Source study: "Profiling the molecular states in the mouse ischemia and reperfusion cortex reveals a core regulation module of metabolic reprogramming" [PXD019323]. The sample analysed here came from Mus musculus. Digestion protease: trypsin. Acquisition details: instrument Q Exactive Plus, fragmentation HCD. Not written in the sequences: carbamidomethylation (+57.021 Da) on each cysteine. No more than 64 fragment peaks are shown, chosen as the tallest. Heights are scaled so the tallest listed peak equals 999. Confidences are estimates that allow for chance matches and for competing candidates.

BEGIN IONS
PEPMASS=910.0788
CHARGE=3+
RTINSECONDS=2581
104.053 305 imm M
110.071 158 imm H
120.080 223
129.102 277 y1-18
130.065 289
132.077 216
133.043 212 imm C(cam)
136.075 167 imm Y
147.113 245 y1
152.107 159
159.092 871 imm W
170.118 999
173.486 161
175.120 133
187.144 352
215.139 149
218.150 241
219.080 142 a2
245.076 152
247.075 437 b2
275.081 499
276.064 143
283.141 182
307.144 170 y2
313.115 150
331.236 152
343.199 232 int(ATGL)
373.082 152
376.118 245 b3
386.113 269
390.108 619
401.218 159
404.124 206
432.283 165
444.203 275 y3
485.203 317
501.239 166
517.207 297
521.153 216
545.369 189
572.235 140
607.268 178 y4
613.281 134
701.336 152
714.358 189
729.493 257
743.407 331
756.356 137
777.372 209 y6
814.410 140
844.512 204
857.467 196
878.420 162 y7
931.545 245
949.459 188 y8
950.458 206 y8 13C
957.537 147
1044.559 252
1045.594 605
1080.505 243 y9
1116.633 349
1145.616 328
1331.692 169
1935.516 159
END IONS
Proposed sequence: MDELGSK[hydroxyisobutyryl]GLWADCVMATGLYHCK (tentative)